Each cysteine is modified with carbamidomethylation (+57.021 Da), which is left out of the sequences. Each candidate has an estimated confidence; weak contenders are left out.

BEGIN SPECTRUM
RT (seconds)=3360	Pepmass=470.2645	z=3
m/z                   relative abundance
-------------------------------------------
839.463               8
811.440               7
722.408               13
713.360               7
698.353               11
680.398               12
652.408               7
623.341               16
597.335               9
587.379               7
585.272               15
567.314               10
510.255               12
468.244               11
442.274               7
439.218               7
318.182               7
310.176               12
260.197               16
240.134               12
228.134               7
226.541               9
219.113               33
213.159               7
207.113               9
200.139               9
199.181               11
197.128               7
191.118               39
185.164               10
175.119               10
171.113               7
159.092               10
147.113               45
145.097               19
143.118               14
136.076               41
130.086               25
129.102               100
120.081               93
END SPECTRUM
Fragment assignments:
y1	147.113
y2	260.197
y5	597.335
y7	839.463
y1-H2O	129.102
y1-NH3	130.086
a2	145.097
Call: TAQVGIEIAEHLK 85%
Mods: none | Elemental formula: C62H105N17O20 | Error: -0.4 ppm | Matched intensity: 31% | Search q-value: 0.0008 | Peptide ends: one end was not made by the enzyme | Order taken from the database: T1-I6, E7-I8, A9-H11

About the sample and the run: The sample was taken from Fervidobacterium pennivorans DSM 9078. Experimental condition: strain: DSM 9078; genome: CP003260. Digestion of the proteins employed trypsin. The mass spectrometer used for acquisition was Orbitrap Exploris 480.